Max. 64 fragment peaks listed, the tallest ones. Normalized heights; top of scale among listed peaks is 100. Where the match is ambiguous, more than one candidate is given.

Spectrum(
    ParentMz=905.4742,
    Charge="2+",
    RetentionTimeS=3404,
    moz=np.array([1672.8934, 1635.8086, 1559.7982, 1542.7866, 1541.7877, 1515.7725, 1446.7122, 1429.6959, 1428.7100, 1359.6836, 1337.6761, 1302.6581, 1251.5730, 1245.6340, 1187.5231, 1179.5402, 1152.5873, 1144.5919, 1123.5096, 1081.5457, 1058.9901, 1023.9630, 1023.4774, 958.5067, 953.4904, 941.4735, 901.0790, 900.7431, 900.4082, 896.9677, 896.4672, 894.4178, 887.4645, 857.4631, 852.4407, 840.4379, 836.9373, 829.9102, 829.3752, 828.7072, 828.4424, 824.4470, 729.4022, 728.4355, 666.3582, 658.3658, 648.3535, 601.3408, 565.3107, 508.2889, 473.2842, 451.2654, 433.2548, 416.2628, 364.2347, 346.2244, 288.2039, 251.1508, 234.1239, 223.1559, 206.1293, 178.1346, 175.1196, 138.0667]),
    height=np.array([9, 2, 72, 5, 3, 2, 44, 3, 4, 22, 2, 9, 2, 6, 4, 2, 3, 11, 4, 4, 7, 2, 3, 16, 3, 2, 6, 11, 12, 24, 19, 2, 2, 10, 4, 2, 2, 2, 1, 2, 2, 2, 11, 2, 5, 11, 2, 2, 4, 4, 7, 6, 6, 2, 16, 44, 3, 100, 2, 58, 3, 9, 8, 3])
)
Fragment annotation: 175.1196 y1 +R; 288.2039 y2 +L; 416.2628 y3 +Q; 473.2842 y4 +G; 601.3408 y5 +Q; 658.3658 y6 +G; 729.4022 y7 +A; 857.4631 y8 +Q; 958.5067 y9 +T; 1144.5919 y10 +W; 1245.6340 y11 +T; 1302.6581 y12 +G; 1359.6836 y13 +G; 1446.7122 y14 +S; 1559.7982 y15 +L; 1672.8934 y16 +L; 836.9373 y16 2+; 251.1508 b2 +HL; 364.2347 b3 +L; 451.2654 b4 +S; 508.2889 b5 +G; 565.3107 b6 +G; 666.3582 b7 +T; 852.4407 b8 +W; 953.4904 b9 +T; 1081.5457 b10 +Q; 1152.5873 b11 +A; 1337.6761 b13 +GQ; 840.4379 y8-NH3; 941.4735 y9-NH3; 1428.7100 y14-H2O; 1429.6959 y14-NH3; 1541.7877 y15-H2O; 1542.7866 y15-NH3; 346.2244 b3-H2O; 433.2548 b4-H2O; 648.3535 b7-H2O; 223.1559 a2; 824.4470 a8; 896.4672 precursor-H2O 2+; 896.9677 precursor-NH3 2+
Rank 1: HLLSGGTWTQAGQGQLR
P(correct): 99%
Lower-ranked matches: none close
Modified residues: none
Formula: C78H124N26O24
Monoisotopic mass: 1808.9282 Da
Matched intensity: 87%
Organism: Homo sapiens
Neutral mass: 1808.934 Da

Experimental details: Source organism: Homo sapiens. The sample: treatment: SP1 motif DNA; method: label-free; digestion: trypsin and LysC. Proteins were proteolysed with trypsin. Fragmentation by HCD.